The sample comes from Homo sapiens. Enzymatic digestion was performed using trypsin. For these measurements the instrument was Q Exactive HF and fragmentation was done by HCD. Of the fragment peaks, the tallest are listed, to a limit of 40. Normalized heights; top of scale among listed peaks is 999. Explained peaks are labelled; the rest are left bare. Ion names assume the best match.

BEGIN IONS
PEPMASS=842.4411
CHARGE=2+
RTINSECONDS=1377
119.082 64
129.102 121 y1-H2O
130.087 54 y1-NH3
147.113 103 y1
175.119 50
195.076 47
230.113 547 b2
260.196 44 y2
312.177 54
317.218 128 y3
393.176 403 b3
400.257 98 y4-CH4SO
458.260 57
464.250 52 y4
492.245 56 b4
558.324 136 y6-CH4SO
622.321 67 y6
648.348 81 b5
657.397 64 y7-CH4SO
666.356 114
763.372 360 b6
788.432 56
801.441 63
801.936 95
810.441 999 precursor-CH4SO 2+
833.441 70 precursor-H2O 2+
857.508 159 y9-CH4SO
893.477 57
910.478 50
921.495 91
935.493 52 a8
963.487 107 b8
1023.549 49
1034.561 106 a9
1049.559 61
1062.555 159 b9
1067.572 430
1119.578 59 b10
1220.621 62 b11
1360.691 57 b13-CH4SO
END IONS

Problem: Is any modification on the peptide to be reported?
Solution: Yes, it is modified: oxidation on M12.

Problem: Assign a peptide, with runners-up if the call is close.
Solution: TQYVRDTVVGTM[+15.9949]GLK
Assignment confidence: confident
Close rivals: none close